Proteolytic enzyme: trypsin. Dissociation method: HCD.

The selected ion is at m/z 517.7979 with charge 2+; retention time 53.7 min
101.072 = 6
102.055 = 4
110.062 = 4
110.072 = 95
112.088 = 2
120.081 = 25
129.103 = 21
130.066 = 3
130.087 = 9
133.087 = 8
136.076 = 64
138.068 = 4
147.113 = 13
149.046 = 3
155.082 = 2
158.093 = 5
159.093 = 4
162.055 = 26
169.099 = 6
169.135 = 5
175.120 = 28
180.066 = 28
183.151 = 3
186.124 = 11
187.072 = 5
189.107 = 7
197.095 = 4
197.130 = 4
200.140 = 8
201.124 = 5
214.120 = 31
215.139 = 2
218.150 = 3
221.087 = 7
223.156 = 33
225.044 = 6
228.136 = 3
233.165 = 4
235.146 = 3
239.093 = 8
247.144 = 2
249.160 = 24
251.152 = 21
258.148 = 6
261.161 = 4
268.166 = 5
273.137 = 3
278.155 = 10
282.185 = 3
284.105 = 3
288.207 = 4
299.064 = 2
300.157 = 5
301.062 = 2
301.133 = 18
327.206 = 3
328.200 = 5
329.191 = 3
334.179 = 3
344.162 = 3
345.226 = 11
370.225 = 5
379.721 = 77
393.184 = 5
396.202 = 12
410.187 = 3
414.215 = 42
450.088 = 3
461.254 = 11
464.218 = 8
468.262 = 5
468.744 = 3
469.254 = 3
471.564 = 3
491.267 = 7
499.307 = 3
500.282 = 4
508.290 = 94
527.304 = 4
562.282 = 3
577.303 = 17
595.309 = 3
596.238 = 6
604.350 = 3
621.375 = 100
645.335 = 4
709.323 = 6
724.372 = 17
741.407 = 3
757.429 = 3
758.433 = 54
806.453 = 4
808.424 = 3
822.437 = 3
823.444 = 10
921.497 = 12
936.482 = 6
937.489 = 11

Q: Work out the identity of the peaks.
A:
175.120,y1 +R
288.207,y2 +L
345.226,y3 +G
508.290,y4 +Y
621.375,y5 +I
758.433,y6 +H
379.721,y6^2+
921.497,y7 +Y
461.254,y7^2+
414.215,b3 +LYH
527.304,b4 +I
158.093,y1-NH3
328.200,y3-NH3
491.267,y4-NH3
604.350,y5-NH3
741.407,y6-NH3
396.202,b3-H2O
249.160,a2
499.307,a4
223.156,internal HI-CO
251.152,internal HI
273.137,internal YH-CO
301.133,internal YH
334.179,internal IYG
110.072,imm(H)
112.088,imm(R-NH3)
136.076,imm(Y)

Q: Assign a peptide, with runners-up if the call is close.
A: LYHIYGLR [0.99]

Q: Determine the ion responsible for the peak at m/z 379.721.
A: At m/z 379.721 the ion is y6^2+, which denotes the last 6 residues (HIYGLR), charge 2+.

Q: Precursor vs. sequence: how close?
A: Theoretical m/z 517.7927; mass error +10.0 ppm.

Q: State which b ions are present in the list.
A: b3 and b4.

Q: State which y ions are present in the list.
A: y1, y2, y3, y4, y5, y6 and y7.